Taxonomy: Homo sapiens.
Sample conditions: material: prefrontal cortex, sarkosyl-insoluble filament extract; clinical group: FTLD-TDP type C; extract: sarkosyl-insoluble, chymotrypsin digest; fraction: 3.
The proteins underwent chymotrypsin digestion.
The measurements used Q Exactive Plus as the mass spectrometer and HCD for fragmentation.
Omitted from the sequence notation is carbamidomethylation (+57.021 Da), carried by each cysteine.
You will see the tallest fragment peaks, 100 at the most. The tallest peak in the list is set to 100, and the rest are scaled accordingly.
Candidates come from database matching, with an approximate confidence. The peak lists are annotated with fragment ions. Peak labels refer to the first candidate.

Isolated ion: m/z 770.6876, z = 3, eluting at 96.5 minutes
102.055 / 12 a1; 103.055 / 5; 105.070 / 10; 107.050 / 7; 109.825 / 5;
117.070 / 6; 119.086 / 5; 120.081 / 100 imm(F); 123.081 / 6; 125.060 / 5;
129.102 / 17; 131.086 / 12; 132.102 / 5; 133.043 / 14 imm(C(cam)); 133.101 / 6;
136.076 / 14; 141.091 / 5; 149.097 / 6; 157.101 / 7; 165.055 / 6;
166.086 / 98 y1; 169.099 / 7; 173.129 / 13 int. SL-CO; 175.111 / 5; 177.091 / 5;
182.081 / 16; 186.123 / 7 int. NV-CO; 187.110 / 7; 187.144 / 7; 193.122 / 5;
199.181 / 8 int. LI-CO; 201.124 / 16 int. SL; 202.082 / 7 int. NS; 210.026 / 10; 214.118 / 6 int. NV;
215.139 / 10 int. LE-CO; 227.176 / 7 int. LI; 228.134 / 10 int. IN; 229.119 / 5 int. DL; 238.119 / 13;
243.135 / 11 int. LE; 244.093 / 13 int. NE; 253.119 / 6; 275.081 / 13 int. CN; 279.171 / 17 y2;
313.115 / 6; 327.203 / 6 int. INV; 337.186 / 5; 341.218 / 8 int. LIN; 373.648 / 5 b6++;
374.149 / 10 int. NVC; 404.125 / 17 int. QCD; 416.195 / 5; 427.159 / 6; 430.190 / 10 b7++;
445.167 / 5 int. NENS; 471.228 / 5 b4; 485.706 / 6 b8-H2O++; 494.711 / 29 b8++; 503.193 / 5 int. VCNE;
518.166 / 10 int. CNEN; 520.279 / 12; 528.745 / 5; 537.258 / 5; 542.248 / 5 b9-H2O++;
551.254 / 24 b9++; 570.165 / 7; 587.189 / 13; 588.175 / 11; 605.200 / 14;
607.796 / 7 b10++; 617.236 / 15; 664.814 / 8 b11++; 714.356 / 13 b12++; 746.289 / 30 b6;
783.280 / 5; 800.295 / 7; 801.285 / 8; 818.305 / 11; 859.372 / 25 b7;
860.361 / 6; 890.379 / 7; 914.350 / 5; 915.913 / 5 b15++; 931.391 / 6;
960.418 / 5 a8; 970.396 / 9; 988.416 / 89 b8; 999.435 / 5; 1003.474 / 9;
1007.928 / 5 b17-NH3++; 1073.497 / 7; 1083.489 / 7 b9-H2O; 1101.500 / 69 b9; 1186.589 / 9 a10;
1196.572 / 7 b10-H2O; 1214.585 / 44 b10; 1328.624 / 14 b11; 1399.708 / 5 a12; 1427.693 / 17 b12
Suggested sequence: ERGQCDLELINVCNENSLF, near certain
Theoretical neutral mass: 2309.0416 Da | Error: -0.3 ppm | Share of listed intensity explained: 69% | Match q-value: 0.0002 | From protein: Clathrin heavy chain 1 (CLTC, Q00610) | Protein positions: 922-940 | Species: Homo sapiens | Neutral mass: 2309.041 Da | Residues the ladder does not order: E1-Q4, C5-D6, C13-E15, N16-S17